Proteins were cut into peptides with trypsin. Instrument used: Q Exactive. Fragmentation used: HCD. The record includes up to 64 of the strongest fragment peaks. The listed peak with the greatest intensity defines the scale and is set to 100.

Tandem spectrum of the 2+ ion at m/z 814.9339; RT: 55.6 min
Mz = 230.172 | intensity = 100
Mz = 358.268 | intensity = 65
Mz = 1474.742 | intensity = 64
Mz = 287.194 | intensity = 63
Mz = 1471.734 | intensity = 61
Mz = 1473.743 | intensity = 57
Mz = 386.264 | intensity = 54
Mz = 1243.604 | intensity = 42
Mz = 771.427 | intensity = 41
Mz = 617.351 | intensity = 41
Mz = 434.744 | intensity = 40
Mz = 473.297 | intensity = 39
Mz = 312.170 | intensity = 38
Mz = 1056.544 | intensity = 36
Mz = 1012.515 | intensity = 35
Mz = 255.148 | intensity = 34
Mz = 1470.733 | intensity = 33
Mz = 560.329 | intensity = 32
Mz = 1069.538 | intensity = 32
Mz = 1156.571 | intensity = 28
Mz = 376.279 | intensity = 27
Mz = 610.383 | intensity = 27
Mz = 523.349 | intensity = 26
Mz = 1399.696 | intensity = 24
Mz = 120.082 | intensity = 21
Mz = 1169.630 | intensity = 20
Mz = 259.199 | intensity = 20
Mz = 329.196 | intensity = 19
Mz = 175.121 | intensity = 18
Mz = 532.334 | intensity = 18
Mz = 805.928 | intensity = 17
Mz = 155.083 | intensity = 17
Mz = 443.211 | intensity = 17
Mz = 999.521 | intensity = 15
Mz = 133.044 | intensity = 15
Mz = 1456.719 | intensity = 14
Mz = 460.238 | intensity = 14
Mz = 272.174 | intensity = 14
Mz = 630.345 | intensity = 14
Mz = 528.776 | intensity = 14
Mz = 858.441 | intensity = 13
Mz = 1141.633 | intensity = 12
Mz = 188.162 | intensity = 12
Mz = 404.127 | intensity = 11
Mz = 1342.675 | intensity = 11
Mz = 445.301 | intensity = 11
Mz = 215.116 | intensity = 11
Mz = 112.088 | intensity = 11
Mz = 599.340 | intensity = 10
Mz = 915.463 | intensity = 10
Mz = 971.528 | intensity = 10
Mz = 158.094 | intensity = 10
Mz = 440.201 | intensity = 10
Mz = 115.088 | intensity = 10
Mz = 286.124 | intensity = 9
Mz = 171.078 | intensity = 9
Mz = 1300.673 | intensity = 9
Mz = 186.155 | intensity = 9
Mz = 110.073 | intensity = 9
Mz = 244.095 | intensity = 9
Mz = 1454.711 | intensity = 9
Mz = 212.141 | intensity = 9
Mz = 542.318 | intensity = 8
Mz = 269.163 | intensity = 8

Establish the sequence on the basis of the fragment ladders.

The precursor at m/z 814.9339 with charge 2+ has a neutral mass of 1627.853 Da.

y ladder from the C-terminus, baseline water + proton = 19.018:
y1 175.121: +156.103 = R
y2 272.174: +97.053 = P
y3 329.196: +57.022 = G
y4 460.238: +131.042 = M
y6 630.345: +170.107 = a gap that could be A + V, or G + L/I
y8 858.441: +228.096 = a gap that could be D + L/I, or E + V, or M + P, or N + N
y9 915.463: +57.022 = G
y10 1012.515: +97.052 = P
y11 1069.538: +57.023 = G
y12 1156.571: +87.033 = S
y13 1243.604: +87.033 = S
y14 1342.675: +99.071 = V
Mass difference, last y ion to MH+: 286.19 = G with the terminal +229.16

b series, read from the N-terminus, starting from a proton (1.007):
b1 287.194: +286.187 = G with the terminal +229.16
b2 386.264: +99.070 = V
b3 473.297: +87.033 = S
b4 560.329: +87.032 = S
b5 617.351: +57.022 = G
b7 771.427: +154.076 = a gap that could be G + P
b9 999.521: +228.094 = a gap that could be D + L/I, or E + V, or M + P, or N + N
b10 1056.544: +57.023 = G
b11 1169.630: +113.086 = L/I
b12 1300.673: +131.043 = M
Going from the last b ion to the whole peptide (MH+ minus water): 310.18 = residues not identified by this step

Sequence with mass gaps: (+229.16)-GVSSGPG<gap 228.094>GLMGPR. Read L as L or I.

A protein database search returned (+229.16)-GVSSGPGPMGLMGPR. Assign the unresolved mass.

- PM: calculated 228.093, observed 228.094
Total: 1627.838 Da calculated, 1627.853 Da from the precursor.

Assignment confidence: confident, 99%
Identified fragments: 175.121 = y_1, 272.174 = y_2, 329.196 = y_3, 460.238 = y_4, 630.345 = y_6, 858.441 = y_8, 915.463 = y_9, 1012.515 = y_10, 1069.538 = y_11, 1156.571 = y_12, 1243.604 = y_13, 1342.675 = y_14, 287.194 = b_1, 386.264 = b_2, 473.297 = b_3, 560.329 = b_4, 617.351 = b_5, 771.427 = b_7, 999.521 = b_9, 1056.544 = b_10, 1169.630 = b_11, 1300.673 = b_12, 158.094 = y_1-NH3, 255.148 = y_2-NH3, 312.170 = y_3-NH3, 443.211 = y_4-NH3, 542.318 = b_4-H2O, 599.340 = b_5-H2O, 259.199 = a_1, 358.268 = a_2, 445.301 = a_3, 532.334 = a_4, 971.528 = a_9, 1141.633 = a_11, 805.928 = parent-H2O++, 155.083 = internal-GP, 286.124 = internal-GPM, 440.201 = internal-PGPMG, 112.088 = immonium R-NH3, 230.172 = whole tag